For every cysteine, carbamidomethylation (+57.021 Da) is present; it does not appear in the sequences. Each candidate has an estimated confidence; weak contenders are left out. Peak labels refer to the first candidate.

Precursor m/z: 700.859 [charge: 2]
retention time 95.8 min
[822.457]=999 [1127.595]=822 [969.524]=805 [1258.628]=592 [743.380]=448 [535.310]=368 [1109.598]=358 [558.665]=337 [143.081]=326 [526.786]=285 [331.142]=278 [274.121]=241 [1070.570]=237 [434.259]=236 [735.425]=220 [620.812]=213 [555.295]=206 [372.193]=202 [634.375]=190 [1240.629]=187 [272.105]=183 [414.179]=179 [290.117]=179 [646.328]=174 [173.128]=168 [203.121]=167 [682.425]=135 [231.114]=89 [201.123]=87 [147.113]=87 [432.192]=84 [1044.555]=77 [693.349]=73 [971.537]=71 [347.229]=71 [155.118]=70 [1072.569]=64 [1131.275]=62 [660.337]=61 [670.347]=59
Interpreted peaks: 147.113 y1; 347.229 y3; 434.259 y4; 535.310 y5; 634.375 y6; 735.425 y7; 822.457 y8; 969.524 y9; 1070.570 y10; 1127.595 y11; 1258.628 y12; 143.081 b1; 274.121 b2; 331.142 b3; 432.192 b4; 526.786 y10-H2O^2; 555.295 y11-H2O^2; 1240.629 y12-H2O; 620.812 y12-H2O^2; 414.179 b4-H2O; 173.128 int(TV-CO); 201.123 int(TV); 272.105 int(MGT-H2O); 290.117 int(MGT)
Proposed sequence: (+43.01)-VMGTFSTVTSTVK
Certainty: firm
Theoretical neutral mass: 1399.7017 Da
Matched intensity: 75%
Backbone bonds with an ion: 11 of 12
Protein match: Signal recognition particle receptor subunit alpha (SRPRA, P08240)
Protein's organism: Homo sapiens
Observed mass: 1399.703 Da
Stretches of unproven order: T11-V12

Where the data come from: The sample was taken from Homo sapiens. The digestion used trypsin. Fragmentation | HCD.